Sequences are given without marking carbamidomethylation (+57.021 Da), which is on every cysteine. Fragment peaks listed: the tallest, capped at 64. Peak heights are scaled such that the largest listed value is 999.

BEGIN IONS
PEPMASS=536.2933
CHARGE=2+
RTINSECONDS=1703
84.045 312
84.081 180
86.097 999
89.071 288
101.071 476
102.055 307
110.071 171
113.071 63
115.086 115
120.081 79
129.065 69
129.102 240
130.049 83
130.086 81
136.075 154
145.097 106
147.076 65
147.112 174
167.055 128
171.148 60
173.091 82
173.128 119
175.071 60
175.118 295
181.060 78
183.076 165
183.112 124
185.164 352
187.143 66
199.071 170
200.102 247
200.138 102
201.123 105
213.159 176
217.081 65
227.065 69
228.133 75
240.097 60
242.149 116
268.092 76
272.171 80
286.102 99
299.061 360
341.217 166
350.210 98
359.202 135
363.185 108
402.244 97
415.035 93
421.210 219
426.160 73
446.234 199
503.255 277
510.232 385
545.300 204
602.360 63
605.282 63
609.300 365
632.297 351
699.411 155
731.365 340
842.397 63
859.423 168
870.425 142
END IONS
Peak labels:
- Imm-E-H2O, 84.05
- Imm-L/I, 86.10
- Imm-Q, 101.07
- Imm-E, 102.06
- y1, 175.12
- a2, 185.16
- b2, 213.16
- b3, 341.22
- y3, 359.20
- y8-H2O^2, 421.21
- y4, 446.23
- y5, 503.26
- y6, 632.30
- y7, 731.37
- y8-NH3, 842.40
- y8, 859.42
ID: VLQVEGSPSR (99%)
PTMs: none; Theoretical neutral mass: 1070.5720 Da; From protein: MALT paracaspase 1 (malt1, A0A671UHD1); Position in protein: 61-70; Protein's organism: Sparus aurata; Measured neutral mass: 1070.572 Da; Order taken from the database: V1-L2, P8-S9

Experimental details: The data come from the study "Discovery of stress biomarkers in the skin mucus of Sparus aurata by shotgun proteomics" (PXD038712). The sample is from Sparus aurata. Conditions of this sample: material: skin mucus; treatment: hypoxia. The peptides come from proteins digested with trypsin. Instrument: Q Exactive.